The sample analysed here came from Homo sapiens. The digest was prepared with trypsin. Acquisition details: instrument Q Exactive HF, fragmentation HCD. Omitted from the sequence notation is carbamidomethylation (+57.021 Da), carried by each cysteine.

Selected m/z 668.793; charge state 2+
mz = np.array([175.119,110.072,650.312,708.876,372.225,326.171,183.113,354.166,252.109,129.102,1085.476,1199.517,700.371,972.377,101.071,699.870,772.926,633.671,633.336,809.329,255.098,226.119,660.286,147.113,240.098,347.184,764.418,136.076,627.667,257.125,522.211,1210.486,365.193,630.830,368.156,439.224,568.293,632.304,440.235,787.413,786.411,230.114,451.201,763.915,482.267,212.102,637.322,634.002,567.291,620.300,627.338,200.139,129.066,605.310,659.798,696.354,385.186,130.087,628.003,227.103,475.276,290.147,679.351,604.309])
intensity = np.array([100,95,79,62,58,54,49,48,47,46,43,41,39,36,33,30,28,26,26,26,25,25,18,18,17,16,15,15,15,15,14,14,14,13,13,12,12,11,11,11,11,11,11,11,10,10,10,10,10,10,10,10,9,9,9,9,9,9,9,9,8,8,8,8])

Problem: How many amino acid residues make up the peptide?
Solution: The peptide is 11 residues long.

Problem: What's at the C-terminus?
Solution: The residue is arginine (R).

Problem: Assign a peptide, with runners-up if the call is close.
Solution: HNLYSSESEDR, probability 99%

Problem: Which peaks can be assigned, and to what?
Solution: 175.119 y1 | 290.147 y2 | 809.329 y7 | 1085.476 y9 | 1199.517 y10 | 252.109 b2 | 365.193 b3 | 347.184 b3-H2O | 110.072 imm. H | 136.076 imm. Y

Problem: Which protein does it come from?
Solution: Nicotinamide/nicotinic acid mononucleotide adenylyltransferase 1 (NMNAT1, Q9HAN9), residues 251 to 261.

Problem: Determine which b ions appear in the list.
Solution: b2 and b3.

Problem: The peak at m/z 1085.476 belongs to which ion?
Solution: The signal at m/z 1085.476 is annotated y9: the last 9 residues (LYSSESEDR), charge 1+.